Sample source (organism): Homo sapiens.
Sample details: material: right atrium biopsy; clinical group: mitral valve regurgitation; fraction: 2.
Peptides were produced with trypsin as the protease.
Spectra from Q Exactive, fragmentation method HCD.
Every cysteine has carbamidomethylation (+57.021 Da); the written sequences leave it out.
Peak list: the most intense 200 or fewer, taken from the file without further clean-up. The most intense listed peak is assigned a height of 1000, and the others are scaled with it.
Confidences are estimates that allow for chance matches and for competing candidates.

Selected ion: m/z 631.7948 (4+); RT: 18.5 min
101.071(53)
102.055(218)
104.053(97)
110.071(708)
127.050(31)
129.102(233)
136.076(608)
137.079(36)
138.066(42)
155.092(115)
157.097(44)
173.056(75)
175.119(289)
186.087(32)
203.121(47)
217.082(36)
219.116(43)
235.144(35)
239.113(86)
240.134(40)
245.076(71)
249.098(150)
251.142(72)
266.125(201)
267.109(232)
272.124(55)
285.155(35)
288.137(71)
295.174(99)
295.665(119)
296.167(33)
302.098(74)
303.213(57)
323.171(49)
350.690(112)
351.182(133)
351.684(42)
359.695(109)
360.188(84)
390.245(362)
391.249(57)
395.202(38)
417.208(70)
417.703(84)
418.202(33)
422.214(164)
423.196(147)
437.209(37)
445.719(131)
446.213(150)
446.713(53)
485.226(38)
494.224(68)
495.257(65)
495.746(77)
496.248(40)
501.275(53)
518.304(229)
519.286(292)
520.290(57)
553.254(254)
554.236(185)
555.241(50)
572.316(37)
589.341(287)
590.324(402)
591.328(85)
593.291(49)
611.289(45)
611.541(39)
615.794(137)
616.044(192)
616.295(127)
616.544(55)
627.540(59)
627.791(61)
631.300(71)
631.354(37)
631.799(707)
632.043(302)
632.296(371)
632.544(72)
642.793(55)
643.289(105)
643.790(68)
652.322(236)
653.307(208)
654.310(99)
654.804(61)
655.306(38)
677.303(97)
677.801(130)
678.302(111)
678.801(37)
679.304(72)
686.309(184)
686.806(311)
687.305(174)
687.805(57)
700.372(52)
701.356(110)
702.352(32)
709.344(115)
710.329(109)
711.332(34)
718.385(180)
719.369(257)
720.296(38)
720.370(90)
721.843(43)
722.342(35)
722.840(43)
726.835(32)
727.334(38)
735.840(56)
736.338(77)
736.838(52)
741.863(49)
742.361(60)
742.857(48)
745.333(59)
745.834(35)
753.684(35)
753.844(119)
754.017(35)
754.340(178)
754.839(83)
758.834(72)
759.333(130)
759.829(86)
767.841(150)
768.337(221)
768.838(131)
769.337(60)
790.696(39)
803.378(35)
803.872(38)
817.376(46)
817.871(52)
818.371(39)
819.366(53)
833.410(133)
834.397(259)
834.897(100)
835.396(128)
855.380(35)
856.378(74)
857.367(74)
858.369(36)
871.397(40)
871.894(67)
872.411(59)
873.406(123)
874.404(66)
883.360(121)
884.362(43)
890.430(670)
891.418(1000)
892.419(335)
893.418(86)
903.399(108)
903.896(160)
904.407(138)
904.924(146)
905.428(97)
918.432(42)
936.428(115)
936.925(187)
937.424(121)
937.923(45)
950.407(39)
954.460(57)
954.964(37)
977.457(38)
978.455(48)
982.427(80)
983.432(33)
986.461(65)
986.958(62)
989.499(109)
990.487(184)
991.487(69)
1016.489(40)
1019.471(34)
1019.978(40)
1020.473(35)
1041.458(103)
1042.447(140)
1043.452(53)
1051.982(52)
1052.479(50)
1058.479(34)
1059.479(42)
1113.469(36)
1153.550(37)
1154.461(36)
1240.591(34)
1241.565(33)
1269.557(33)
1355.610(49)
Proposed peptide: HQGVMVGM(ox)GQ(deam)KDSYVGDEAQSKR
Confidence in the match: 0.35
Alternatives: HQGVMVGM(ox)GQKDSYVGDEAQ(deam)SKR (prob. 0.10); something else (prob. 0.55)
Annotation under the best match: 110.07 = imm(H); 890.43 = y8+; 136.08 = imm(Y); 390.25 = y3+; 686.81 = b13++; 175.12 = y1+; 589.34 = y5+; 553.25 = b5+; 652.32 = b6+; 129.10 = int GV-CO; 518.30 = y4+; 768.34 = b14++; 102.06 = imm(E); 266.13 = b2+; 616.04 = precursor-CH4SO++++ M+1; 936.93 = y17++; 718.39 = y6+; 687.31 = b13++ M+1; 422.21 = b4+; 903.90 = b17++; 249.10 = b2-NH3+; 904.92 = y17-CH4SO++; 1042.45 = b10+; 615.79 = precursor-CH4SO++++; 833.41 = y7+; 351.18 = y6-NH3++; 768.84 = b14++ M+1; 445.72 = y8++; 759.33 = b14-H2O++; 677.80 = b13-H2O++; 616.30 = precursor-CH4SO++++ M+2; 873.41 = y8-NH3+; 937.42 = y17++ M+1; 709.34 = b7+; 350.69 = y6-H2O++; 678.30 = b13-H2O++ M+1; 701.36 = y6-NH3+; 989.50 = y9+; 359.70 = y6++; 643.29 = b12++; 295.17 = y5++; 905.43 = y17-CH4SO++ M+1; 104.05 = imm(M); 759.83 = b14-H2O++ M+1; 173.06 = int GD; 302.10 = int GDE; 856.38 = b8+; 251.14 = y4-NH3++; 288.14 = int GVM; 245.08 = int DE; 417.21 = y7++; 494.22 = int KDSY; 643.79 = b12++ M+1; 874.40 = y8-NH3+ M+1; 986.46 = y18++; 495.26 = y9++; 986.96 = y18++ M+1; 627.79 = precursor-NH3++++ M+1; 769.34 = b14++ M+2; 742.36 = y13++ M+1; 627.54 = precursor-NH3++++; 687.81 = b13++ M+2; 303.21 = y2+; 954.46 = y18-CH4SO++; 391.25 = y3+ M+1; 272.12 = int VGD; 616.54 = precursor-CH4SO++++ M+3; 101.07 = imm(Q); 501.28 = y4-NH3+; 1043.45 = b10+ M+1; 817.87 = b15++; 1051.98 = y19++; 700.37 = y6-H2O+; 1052.48 = y19++ M+1; 741.86 = y13++; 742.86 = y13++ M+2; 611.29 = y11-H2O++; 937.92 = y17++ M+2; 157.10 = int GV; 351.68 = y6-NH3++ M+1; 1019.98 = y19-CH4SO++; 240.13 = y6+++; 818.37 = b15++ M+1; 977.46 = y18-H2O++; 437.21 = y8-NH3++; 954.96 = y18-CH4SO++ M+1; 572.32 = y5-NH3+; 678.80 = b13-H2O++ M+2; 217.08 = int DE-CO; 137.08 = imm(Y) M+1; 285.16 = int QGV; 1020.47 = y19-CH4SO++ M+1; 754.02 = y21+++ M+1; 753.68 = y21+++; 186.09 = int QG